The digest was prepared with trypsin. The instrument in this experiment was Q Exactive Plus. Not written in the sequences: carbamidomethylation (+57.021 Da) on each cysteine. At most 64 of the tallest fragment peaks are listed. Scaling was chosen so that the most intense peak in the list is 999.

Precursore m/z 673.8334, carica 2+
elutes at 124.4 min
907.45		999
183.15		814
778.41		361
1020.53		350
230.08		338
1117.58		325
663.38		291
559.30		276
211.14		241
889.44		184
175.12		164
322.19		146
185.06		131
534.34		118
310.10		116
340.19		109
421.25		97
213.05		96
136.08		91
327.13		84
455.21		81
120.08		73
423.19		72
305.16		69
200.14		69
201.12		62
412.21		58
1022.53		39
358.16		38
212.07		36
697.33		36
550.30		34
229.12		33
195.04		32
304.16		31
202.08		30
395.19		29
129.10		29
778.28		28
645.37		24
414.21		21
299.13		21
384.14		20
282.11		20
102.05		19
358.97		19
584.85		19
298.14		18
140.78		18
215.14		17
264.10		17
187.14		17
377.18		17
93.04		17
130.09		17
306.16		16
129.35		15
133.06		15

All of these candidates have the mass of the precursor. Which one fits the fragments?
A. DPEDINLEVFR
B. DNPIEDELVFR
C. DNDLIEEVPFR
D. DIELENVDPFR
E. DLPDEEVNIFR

B.

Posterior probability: 99%
Annotation: 907.45 -> y7, 183.15 -> int PI-28, 778.41 -> y6, 1020.53 -> y8, 230.08 -> b2, 1117.58 -> y9, 663.38 -> y5, 559.30 -> y9^2, 211.14 -> int PI, 889.44 -> y7-18, 175.12 -> y1, 322.19 -> y2, 534.34 -> y4, 310.10 -> b3-17, 340.19 -> int PIE, 421.25 -> y3, 213.05 -> b2-17, 327.13 -> b3, 455.21 -> int PIED, 120.08 -> immonium F, 423.19 -> b4-17, 305.16 -> y2-17, 358.16 -> int IED, 212.07 -> b2-18, 550.30 -> y9-18^2, 202.08 -> a2, 645.37 -> y5-18, 299.13 -> a3, 102.05 -> immonium E